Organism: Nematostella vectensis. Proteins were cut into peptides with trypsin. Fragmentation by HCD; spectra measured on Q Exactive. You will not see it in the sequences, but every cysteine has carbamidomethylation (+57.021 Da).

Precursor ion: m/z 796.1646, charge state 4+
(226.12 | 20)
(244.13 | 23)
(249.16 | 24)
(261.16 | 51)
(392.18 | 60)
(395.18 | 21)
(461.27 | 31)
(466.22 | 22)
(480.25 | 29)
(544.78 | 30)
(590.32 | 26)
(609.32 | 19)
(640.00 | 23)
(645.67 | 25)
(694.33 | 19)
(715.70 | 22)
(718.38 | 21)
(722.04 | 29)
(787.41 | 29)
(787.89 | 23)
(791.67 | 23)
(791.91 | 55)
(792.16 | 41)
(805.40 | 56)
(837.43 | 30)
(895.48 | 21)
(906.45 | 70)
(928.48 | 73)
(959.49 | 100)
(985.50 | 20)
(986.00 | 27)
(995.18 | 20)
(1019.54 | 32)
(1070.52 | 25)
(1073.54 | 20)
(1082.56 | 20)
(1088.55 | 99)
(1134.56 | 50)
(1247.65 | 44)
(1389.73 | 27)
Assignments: y2 +NK (261.16) | y4 +SI (461.27) | y5 +E (590.32) | y6 +Q (718.38) | y7 +S (805.40) | y8 +T (906.45) | y9 +I (1019.54) | y10 +D (1134.56) | y11 +L (1247.65) | y16^2 (928.48) | y17^2 +N (985.50) | b17^3 (645.67) | y2-17 (244.13) | b17-17^2 (959.49) | b19-17^2 (1073.54) | parent-18^4 (791.67) | parent-17^4 (791.91) | parent-17^4 isotope (792.16) | y17^2 isotope (986.00)
Peptide: EAVDKLKEEGLNPVFHQLDITSQESINK
Chance of being right: 0.90
Mods: none; Theoretical neutral mass: 3180.6303 Da